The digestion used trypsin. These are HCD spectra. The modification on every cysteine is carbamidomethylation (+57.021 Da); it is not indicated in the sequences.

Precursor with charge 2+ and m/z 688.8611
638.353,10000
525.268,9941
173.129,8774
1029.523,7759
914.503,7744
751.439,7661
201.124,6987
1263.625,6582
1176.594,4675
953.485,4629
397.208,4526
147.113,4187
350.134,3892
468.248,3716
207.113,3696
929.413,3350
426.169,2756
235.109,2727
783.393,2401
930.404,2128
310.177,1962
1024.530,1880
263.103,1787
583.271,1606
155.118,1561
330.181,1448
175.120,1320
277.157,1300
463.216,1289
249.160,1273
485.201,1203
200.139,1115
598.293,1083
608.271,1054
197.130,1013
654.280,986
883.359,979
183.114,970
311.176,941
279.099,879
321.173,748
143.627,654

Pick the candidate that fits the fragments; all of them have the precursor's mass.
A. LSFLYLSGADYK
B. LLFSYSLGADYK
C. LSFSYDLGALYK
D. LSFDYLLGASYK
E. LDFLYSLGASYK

LSFDYLLGASYK, labeled D. Matched b and y fragment ions: 6 for A, 3 for B, 7 for C, 13 for D and 7 for E.

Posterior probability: 99%
Ion assignments:
- 147.113: y1
- 173.129: a2
- 183.114: b2-H2O
- 201.124: b2
- 207.113: int SF-CO
- 235.109: int SF
- 249.160: int YL-CO
- 277.157: int YL
- 279.099: int DY
- 310.177: y2
- 330.181: b3-H2O
- 350.134: int SFD
- 397.208: y3
- 426.169: int FDY
- 463.216: b4
- 468.248: y4
- 525.268: y5
- 608.271: b5-H2O
- 638.353: y6
- 751.439: y7
- 914.503: y8
- 1029.523: y9
- 1176.594: y10
- 1263.625: y11
Apparently also in the isolation window: FDHTNSLNIAGLSLDFSSK [z=3] - b2 263.103, y5 583.271, y7 783.393, b8 929.413, y10 1024.530